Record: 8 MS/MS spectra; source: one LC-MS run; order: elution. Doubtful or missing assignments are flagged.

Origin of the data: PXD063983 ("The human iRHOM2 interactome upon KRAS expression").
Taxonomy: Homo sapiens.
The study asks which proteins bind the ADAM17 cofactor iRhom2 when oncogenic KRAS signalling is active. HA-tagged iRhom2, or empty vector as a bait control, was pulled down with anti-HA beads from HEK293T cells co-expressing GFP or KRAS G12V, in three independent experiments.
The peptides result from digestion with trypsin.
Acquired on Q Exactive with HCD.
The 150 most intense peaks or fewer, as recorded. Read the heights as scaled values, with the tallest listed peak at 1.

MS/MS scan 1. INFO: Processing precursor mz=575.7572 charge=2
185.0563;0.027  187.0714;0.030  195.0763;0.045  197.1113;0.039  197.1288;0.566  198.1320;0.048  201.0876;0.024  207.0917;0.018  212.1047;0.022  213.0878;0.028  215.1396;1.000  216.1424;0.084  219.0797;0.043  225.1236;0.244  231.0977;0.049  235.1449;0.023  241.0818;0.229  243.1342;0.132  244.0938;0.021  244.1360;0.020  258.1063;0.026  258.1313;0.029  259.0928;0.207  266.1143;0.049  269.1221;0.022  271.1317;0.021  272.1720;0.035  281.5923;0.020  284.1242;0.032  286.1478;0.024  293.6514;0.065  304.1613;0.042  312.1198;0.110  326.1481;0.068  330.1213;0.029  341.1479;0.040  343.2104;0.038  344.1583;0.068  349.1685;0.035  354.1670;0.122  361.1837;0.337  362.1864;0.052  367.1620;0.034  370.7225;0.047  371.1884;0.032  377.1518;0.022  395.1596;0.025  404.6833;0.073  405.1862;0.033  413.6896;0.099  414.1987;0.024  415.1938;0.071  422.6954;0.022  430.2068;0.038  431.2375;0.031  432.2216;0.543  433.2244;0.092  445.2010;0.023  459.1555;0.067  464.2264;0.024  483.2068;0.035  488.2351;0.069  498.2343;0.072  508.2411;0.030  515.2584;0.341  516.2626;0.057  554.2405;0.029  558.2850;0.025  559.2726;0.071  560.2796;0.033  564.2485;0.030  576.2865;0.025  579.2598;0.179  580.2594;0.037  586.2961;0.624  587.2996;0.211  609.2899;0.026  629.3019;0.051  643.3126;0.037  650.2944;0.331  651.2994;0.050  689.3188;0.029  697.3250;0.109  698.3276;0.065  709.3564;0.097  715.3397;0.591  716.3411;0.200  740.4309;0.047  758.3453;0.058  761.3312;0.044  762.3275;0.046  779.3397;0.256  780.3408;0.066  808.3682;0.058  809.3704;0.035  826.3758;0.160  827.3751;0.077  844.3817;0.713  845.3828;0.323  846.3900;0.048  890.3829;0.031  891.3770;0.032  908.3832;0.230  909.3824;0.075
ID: ELEEAM(+15.99)AGER, probability 0.99
Chemical formula: C45H75N13O20S
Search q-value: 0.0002
Organism: Homo sapiens
Fragment assignments:
a2 215.1396
a2+i 216.1424
b2-H2O 225.1236
b2 243.1342
b2+i 244.1360
y2-H2O 286.1478
y2 304.1613
y3-NH3 344.1583
b3-H2O 354.1670
y3 361.1837
y3+i 362.1864
y4-NH3 415.1938
y4 432.2216
y4+i 433.2244
b4-H2O 483.2068
y5-CH4SO 515.2584
y5-CH4SO+i 516.2626
b5-H2O 554.2405
y5 579.2598
y5+i 580.2594
y6-CH4SO 586.2961
y6-CH4SO+i 587.2996
y6 650.2944
y6+i 651.2994
y7-CH4SO 715.3397
y7-CH4SO+i 716.3411
y7-H2O 761.3312
y7 779.3397
y7+i 780.3408
y8-CH4SO 844.3817
y8-CH4SO+i 845.3828
y8-CH4SO+2i 846.3900
y8-H2O 890.3829
y8 908.3832
y8+i 909.3824

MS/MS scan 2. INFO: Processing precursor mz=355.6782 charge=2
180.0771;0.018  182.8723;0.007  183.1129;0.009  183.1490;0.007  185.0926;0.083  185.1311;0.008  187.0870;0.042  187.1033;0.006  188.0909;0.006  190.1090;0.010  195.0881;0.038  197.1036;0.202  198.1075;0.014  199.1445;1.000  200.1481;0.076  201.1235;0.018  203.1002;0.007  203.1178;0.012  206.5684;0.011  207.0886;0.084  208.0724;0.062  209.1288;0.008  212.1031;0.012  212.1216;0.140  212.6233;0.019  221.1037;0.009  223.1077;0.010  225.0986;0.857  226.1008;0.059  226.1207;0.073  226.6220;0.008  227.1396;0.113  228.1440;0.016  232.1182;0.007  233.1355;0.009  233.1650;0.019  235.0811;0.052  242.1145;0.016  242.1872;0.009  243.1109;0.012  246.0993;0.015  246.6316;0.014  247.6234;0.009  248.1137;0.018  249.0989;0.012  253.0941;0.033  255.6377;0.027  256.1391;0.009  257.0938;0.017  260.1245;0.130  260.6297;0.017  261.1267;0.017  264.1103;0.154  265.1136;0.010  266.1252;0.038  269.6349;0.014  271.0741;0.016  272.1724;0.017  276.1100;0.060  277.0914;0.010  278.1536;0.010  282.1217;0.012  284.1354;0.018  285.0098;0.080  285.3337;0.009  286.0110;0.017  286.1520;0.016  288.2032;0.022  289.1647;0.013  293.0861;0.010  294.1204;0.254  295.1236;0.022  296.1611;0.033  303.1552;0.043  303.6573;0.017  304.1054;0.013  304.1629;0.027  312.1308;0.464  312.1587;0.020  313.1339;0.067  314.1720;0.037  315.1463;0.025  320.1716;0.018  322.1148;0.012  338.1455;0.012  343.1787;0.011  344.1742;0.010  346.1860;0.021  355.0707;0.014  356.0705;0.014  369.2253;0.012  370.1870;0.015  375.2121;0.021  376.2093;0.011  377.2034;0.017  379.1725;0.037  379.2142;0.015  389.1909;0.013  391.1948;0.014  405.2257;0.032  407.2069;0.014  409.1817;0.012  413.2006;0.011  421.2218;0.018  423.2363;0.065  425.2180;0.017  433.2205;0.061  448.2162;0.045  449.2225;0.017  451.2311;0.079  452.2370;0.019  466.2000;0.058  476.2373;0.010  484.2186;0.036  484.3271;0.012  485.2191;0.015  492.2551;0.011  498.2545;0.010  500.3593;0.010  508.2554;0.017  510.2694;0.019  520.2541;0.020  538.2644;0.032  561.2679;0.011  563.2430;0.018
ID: no peptide assigned

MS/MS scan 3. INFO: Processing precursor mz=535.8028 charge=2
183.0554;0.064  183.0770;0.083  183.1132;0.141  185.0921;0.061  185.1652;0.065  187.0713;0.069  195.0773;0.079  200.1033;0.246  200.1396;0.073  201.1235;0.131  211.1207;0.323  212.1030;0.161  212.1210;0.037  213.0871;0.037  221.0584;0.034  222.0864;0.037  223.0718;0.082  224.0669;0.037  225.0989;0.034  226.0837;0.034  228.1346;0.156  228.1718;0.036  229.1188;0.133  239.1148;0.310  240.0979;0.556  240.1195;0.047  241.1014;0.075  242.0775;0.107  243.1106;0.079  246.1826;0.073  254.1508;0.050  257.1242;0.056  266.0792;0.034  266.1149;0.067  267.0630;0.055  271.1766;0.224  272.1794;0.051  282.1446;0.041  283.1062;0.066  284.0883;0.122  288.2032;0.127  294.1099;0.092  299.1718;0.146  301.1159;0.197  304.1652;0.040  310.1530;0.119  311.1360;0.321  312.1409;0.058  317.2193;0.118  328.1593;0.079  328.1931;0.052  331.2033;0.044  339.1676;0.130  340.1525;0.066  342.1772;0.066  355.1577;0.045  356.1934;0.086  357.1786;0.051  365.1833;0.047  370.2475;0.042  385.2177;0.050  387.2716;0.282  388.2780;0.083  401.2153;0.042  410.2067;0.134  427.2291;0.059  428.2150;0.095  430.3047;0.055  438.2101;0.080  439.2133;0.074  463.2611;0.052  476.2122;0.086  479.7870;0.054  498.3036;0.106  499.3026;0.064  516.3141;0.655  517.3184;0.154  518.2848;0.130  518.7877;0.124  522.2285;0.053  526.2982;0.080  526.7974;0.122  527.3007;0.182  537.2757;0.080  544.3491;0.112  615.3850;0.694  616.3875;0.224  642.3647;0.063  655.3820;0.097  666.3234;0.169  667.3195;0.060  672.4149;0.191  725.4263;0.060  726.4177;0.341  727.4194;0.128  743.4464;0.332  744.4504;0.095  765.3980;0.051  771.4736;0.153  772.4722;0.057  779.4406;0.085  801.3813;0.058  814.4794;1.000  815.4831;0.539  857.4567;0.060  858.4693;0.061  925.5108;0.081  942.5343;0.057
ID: QQAQVEVIR, probability 0.99
Chemical formula: C45H79N15O15
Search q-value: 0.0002
Organism: Homo sapiens
Fragment assignments:
int(QA) 200.1033
int(QV-CO) 200.1396
int(VE-CO) 201.1235
int(QV) 228.1346
int(VE) 229.1188
b2-H2O 239.1148
b2-NH3 240.0979
b2-H2O+i 240.1195
b2-NH3+i 241.1014
b2 257.1242
y2-NH3 271.1766
y2-NH3+i 272.1794
y2 288.2032
int(AQV) 299.1718
b3-H2O 310.1530
b3-NH3 311.1360
b3-NH3+i 312.1409
b3 328.1593
int(QVE-H2O) 339.1676
int(QVE) 357.1786
y3-NH3 370.2475
y3 387.2716
y3+i 388.2780
int(QAQV) 427.2291
int(AQVE) 428.2150
b4-H2O 438.2101
y8-NH3²⁺ 463.2611
y4-H2O 498.3036
y4-H2O+i 499.3026
y4 516.3141
y4+i 517.3184
prec-H2O²⁺ 526.7974
y5 615.3850
y5+i 616.3875
b6-H2O 666.3234
y6-H2O 725.4263
y6-NH3 726.4177
y6-NH3+i 727.4194
y6 743.4464
y6+i 744.4504
y7 814.4794
y7+i 815.4831
y8-NH3 925.5108
y8 942.5343

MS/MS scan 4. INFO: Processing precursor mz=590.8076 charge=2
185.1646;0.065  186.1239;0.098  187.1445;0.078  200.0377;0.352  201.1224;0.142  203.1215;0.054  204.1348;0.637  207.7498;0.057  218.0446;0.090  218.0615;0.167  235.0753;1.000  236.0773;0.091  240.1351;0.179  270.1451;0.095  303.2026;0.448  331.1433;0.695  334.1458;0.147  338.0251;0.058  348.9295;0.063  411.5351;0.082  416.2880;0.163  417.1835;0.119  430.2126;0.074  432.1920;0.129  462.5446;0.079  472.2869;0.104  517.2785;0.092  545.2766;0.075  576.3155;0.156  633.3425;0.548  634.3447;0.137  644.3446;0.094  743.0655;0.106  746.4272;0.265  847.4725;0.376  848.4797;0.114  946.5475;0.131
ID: M(+15.99)SVSNLSWLK, probability 0.50
Fragment assignments:
b2 235.0753
b2+i 236.0773
b3-CH4SO 270.1451
b3 334.1458
y9²⁺ 517.2785
y7 847.4725
y7+i 848.4797
y8 946.5475

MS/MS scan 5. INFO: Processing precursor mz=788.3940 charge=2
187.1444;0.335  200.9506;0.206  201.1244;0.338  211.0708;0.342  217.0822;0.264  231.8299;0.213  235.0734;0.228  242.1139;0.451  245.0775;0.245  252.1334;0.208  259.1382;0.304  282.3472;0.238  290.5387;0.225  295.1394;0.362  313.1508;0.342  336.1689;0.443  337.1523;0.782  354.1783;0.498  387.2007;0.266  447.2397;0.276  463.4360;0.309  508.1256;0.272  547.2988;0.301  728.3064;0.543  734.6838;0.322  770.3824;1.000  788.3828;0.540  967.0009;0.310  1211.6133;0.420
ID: no reliable match

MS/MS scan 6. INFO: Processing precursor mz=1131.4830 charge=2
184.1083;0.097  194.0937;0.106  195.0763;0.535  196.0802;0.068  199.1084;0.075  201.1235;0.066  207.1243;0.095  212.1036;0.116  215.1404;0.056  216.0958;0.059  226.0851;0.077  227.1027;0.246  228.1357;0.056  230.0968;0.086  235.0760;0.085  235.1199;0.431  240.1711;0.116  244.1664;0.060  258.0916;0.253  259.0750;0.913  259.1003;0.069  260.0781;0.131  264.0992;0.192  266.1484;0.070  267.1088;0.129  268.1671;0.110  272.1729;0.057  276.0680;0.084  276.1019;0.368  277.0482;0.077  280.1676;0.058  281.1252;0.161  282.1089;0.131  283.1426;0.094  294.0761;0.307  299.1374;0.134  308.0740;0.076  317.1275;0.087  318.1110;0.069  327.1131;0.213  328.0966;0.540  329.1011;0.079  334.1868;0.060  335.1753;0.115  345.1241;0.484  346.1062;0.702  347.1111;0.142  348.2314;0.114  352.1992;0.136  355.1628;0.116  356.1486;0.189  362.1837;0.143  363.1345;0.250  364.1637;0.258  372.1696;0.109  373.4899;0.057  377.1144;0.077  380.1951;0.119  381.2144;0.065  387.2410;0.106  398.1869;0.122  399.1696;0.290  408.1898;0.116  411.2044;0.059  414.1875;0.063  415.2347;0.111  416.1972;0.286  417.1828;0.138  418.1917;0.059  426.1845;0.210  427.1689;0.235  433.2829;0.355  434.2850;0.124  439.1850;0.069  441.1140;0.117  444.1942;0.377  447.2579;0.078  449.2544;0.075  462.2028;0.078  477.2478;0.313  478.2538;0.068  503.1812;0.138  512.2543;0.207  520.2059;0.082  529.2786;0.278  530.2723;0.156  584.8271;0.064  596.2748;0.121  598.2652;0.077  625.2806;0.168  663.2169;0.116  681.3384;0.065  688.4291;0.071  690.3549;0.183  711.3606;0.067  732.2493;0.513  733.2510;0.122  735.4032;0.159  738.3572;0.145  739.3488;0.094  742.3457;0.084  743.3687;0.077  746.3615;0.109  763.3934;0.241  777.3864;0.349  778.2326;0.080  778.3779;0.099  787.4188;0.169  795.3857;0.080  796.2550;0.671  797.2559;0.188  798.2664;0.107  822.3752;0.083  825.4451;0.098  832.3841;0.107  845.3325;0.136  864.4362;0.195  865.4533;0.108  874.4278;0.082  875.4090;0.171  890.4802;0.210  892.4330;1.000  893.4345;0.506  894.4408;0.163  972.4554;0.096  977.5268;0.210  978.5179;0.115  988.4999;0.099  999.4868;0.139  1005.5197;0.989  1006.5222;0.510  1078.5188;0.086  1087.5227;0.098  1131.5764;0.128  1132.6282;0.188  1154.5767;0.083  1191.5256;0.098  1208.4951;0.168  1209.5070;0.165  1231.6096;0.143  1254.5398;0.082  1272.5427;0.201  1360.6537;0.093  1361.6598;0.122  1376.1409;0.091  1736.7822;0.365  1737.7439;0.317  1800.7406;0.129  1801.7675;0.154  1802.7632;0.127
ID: QM(+15.99)SVPGIFNPHEIPEEM(+15.99)C(+57.02)D, probability 0.85
Chemical formula: C95H144N24O34S3
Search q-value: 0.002
Organism: Homo sapiens
Fragment assignments:
b2-CH4SO 212.1036
b2-H2O 258.0916
b2-NH3 259.0750
b2-NH3+i 260.0781
int(PGI) 268.1671
y2-H2O 276.0680
b2 276.1019
y2 294.0761
b3-CH4SO 299.1374
b3-H2O 345.1241
b3-NH3 346.1062
b3-NH3+i 347.1111
int(PEE) 356.1486
int(HEI-H2O) 362.1837
b3 363.1345
int(PHE) 364.1637
y3-CH4SO 377.1144
int(HEI) 380.1951
int(PGIF) 415.2347
y3 441.1140
b4-H2O 444.1942
b4 462.2028
int(PHEI) 477.2478
int(PHEI)+i 478.2538
int(PEEM(+15.99)) 503.1812
int(PGIFN) 529.2786
b6-H2O 598.2652
int(PEEM(+15.99)C(+57.02)) 663.2169
b7-H2O 711.3606
y6-CH4SO 732.2493
y6-CH4SO+i 733.2510
y6-H2O 778.2326
y6 796.2550
y6+i 797.2559
y6+2i 798.2664
y7-CH4SO 845.3325
b9-H2O 972.4554
b10 1087.5227
y10-CH4SO 1208.4951
y10-CH4SO+i 1209.5070
y15 1800.7406

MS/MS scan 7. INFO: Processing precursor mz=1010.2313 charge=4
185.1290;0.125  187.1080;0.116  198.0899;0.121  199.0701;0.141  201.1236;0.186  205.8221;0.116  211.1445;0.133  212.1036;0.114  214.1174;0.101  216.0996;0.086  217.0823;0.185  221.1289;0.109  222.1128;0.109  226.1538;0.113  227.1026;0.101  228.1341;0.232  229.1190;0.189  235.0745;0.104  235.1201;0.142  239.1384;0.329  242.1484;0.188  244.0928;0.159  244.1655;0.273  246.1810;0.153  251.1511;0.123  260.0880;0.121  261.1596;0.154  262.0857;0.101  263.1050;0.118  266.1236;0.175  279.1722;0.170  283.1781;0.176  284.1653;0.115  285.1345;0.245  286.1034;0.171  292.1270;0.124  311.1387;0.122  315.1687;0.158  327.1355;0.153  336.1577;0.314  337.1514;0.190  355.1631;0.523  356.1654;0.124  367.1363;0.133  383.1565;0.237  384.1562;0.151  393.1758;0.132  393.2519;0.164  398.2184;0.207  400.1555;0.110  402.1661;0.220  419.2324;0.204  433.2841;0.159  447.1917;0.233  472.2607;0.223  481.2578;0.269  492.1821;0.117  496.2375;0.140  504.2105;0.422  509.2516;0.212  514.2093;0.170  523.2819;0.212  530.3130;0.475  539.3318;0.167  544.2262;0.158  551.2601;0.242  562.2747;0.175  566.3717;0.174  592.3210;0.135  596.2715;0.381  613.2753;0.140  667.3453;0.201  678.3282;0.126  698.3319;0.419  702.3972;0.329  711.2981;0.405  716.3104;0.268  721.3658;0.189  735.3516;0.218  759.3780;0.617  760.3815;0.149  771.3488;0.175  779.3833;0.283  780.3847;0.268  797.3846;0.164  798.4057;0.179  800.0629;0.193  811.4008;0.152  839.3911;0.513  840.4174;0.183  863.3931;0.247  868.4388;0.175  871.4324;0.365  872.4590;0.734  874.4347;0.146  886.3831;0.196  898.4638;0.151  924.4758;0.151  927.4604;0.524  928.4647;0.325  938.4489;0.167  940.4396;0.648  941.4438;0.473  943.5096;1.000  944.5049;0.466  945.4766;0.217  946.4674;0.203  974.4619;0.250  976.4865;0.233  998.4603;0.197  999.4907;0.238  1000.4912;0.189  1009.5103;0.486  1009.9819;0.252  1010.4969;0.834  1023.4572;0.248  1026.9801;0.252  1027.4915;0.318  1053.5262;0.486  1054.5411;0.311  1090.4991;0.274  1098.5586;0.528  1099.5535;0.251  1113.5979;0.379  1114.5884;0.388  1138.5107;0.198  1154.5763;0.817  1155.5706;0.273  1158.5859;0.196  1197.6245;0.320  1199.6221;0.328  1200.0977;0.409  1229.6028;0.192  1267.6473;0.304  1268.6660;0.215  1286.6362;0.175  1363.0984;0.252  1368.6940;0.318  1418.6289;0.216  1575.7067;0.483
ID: no peptide assigned

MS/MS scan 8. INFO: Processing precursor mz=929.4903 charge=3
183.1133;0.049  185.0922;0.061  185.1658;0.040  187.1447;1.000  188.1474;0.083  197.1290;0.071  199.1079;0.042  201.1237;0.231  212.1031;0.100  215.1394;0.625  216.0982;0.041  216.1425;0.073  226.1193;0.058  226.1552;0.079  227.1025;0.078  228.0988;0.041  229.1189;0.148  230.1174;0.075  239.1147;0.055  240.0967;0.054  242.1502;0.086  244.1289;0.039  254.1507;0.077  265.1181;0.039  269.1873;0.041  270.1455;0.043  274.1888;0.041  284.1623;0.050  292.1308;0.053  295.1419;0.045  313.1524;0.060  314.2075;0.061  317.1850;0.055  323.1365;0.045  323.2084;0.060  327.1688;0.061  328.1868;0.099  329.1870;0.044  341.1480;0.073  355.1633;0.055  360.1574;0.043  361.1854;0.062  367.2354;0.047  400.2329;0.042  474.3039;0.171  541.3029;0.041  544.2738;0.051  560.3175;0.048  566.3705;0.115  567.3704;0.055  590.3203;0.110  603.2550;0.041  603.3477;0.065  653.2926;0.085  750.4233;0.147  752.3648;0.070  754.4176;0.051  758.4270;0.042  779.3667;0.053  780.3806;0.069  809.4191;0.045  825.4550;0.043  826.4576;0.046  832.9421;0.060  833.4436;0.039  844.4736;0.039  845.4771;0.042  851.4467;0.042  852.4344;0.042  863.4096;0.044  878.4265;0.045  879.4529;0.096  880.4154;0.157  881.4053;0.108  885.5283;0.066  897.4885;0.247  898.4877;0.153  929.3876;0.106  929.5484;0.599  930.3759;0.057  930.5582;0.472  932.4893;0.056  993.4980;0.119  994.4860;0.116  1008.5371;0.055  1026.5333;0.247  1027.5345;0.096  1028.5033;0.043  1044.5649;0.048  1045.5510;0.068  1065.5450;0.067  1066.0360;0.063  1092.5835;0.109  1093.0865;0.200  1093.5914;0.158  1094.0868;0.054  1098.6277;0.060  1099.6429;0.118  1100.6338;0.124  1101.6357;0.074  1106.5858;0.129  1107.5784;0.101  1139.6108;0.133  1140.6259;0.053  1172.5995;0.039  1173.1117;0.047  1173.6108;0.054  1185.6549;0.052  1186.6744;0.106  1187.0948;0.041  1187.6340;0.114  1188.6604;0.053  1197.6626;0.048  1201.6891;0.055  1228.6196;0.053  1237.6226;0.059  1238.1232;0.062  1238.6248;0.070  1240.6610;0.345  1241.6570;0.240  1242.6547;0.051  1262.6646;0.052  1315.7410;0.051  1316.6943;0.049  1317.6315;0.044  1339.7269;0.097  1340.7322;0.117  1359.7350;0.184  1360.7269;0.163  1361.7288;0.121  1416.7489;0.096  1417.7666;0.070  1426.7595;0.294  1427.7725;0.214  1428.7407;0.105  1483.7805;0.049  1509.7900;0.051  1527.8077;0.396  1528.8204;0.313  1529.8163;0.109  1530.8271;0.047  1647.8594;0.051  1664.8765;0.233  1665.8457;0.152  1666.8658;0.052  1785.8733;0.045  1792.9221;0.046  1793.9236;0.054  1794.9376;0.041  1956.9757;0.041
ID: unidentified